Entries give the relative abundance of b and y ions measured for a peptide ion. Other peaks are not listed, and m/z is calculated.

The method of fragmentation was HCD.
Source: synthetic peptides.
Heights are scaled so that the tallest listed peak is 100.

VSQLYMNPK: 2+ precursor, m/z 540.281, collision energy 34
147.1128 / 13% (y1), 187.1077 / 21% (b2), 244.1656 / 85% (y2), 315.1663 / 12% (b3), 326.6598 / 8% (y5 2+), 358.2085 / 48% (y3), 428.2504 / 4% (b4), 489.2490 / 47% (y4), 652.3123 / 100% (y5), 765.3964 / 88% (y6),
893.4550 / 24% (y7), 980.4870 / 44% (y8)

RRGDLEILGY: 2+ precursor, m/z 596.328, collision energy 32
182.0812 / 22% (y1), 239.1026 / 26% (y2), 299.6746 / 3% (b5 2+), 313.2095 / 11% (b2), 352.1867 / 10% (y3), 364.1959 / 100% (b6 2+), 370.2310 / 1% (b3), 420.7379 / 60% (b7 2+), 465.2708 / 2% (y4), 477.2800 / 59% (b8 2+),
485.2579 / 14% (b4), 505.7907 / 33% (b9 2+), 598.3420 / 3% (b5), 707.3974 / 2% (y6), 727.3846 / 12% (b6), 840.4686 / 10% (b7), 953.5527 / 3% (b8), 1010.5742 / 2% (b9)

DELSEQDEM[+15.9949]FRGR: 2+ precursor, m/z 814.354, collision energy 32
175.1190 / 16% (y1), 232.1404 / 29% (y2), 245.0768 / 78% (b2), 358.1609 / 31% (b3), 388.2415 / 3% (y3), 406.1976 / 48% (y6 2+), 445.1929 / 14% (b4), 463.7111 / 3% (y7 2+), 527.7404 / 31% (y8 2+), 535.3099 / 7% (y4),
574.2355 / 12% (b5), 592.2617 / 3% (y9 2+), 635.7776 / 7% (y10 2+), 682.3453 / 9% (y5), 692.3197 / 40% (y11 2+), 702.2941 / 9% (b6), 756.8410 / 100% (y12 2+), 811.3879 / 28% (y6), 817.3210 / 22% (b7), 926.4149 / 3% (y7),
946.3636 / 3% (b8)

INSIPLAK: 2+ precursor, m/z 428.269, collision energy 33
147.1128 / 8% (y1), 218.1499 / 20% (y2), 228.1343 / 10% (b2), 315.1663 / 8% (b3), 331.2340 / 6% (y3), 428.2867 / 100% (y4), 541.3708 / 5% (y5), 628.4028 / 19% (y6), 638.3872 / 1% (b6), 742.4457 / 22% (y7)

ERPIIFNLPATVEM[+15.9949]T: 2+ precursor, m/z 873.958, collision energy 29
120.0655 / 2% (y1), 267.1009 / 55% (y2), 286.1510 / 16% (b2), 396.1435 / 31% (y3), 435.7452 / 5% (b7 2+), 492.2873 / 13% (b8 2+), 495.2119 / 7% (y4), 496.2878 / 9% (b4), 540.8137 / 4% (b9 2+), 576.3322 / 3% (b10 2+),
596.2596 / 8% (y5), 609.3719 / 26% (b5), 626.8561 / 8% (b11 2+), 676.3903 / 3% (b12 2+), 740.9116 / 7% (b13 2+), 756.4403 / 11% (b6), 764.3495 / 51% (y7), 814.4293 / 3% (b14 2+), 870.4832 / 27% (b7), 877.4335 / 6% (y8),
983.5673 / 100% (b8), 991.4765 / 1% (y9), 1080.6200 / 2% (b9), 1138.5449 / 2% (y10), 1151.6571 / 28% (b10), 1252.7048 / 24% (b11), 1351.7732 / 41% (b12), 1461.7657 / 2% (y13), 1480.8158 / 36% (b13)